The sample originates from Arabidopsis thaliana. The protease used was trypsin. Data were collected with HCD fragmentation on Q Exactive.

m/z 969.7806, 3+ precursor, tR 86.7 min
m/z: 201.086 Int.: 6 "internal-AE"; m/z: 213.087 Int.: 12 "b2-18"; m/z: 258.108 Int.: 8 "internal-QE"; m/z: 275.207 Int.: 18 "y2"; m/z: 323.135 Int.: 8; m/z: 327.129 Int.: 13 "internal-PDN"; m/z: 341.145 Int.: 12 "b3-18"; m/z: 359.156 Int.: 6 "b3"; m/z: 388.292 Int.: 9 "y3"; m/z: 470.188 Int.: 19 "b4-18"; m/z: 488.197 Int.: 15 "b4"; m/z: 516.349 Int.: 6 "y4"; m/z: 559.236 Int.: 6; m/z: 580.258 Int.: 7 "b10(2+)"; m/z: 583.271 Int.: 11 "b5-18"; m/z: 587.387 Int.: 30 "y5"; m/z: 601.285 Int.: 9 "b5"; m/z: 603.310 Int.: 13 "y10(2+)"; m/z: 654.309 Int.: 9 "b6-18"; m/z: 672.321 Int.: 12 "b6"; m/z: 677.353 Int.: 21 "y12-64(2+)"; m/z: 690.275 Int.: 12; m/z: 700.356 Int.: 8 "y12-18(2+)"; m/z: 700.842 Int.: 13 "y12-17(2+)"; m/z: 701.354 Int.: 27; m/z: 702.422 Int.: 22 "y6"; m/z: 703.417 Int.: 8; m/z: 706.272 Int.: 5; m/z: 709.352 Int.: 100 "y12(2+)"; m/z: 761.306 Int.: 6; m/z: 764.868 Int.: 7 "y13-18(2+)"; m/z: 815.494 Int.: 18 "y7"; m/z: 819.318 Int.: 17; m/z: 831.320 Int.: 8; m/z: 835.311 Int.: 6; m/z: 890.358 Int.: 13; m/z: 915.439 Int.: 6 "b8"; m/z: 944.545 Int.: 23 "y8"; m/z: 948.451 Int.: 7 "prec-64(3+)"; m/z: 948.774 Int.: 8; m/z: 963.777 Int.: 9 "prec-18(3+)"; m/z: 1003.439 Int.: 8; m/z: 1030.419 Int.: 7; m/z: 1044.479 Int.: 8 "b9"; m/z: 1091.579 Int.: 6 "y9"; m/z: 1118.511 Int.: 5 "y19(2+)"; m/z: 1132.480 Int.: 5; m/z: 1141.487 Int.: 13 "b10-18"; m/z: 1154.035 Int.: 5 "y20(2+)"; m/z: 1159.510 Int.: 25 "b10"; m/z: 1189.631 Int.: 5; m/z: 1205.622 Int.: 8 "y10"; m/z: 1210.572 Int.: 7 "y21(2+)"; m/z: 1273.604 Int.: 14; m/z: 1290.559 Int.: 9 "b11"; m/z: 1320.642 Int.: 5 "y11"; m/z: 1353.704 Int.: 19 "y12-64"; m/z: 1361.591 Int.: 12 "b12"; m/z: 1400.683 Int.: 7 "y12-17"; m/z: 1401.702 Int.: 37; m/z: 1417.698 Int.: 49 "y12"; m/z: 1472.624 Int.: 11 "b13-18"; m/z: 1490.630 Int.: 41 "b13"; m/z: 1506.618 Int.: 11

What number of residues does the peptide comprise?
25 residues.

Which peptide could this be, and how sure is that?
ETQELAKDEDMAEPDNM[+15.9949]EIDAQIKK
Probability: 99%